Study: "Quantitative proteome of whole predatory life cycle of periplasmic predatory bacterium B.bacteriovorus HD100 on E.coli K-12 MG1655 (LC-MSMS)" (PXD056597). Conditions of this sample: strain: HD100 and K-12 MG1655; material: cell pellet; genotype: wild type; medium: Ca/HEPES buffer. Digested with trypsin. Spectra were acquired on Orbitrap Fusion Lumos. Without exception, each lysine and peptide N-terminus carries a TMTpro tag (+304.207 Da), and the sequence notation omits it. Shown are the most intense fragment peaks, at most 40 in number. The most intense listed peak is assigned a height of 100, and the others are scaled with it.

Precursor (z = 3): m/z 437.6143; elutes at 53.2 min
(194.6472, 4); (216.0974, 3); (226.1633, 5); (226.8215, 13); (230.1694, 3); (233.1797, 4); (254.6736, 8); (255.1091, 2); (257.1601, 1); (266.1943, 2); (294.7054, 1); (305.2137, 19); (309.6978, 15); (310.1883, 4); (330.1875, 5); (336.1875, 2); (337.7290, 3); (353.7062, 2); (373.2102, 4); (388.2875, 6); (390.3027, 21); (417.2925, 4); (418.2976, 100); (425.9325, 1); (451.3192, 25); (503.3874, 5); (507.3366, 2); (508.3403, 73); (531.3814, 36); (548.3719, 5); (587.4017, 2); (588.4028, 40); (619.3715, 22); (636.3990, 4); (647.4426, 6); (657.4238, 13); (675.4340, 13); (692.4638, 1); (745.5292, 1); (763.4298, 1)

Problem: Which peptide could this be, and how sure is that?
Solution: LIGSQGK
Confidence: 0.99
Competing matches: none found

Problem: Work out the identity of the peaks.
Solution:
- 451.3192: y1
- 226.1633: y1^2
- 508.3403: y2
- 254.6736: y2^2
- 636.3990: y3
- 418.2976: b1
- 531.3814: b2
- 588.4028: b3
- 675.4340: b4
- 619.3715: y3-17
- 310.1883: y3-17^2
- 353.7062: y4-17^2
- 763.4298: y5-17
- 657.4238: b4-18
- 390.3027: a1
- 503.3874: a2
- 647.4426: a4
- 216.0974: internal SQ
- 305.2137: tag ion

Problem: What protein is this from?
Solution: RNA-binding protein (Bd2626, Q6MJZ0), residues 59 to 65.

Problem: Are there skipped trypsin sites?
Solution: No missed cleavages.

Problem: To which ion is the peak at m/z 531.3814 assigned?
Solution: m/z 531.3814 = b2; the first 2 residues (LI), charge 1+.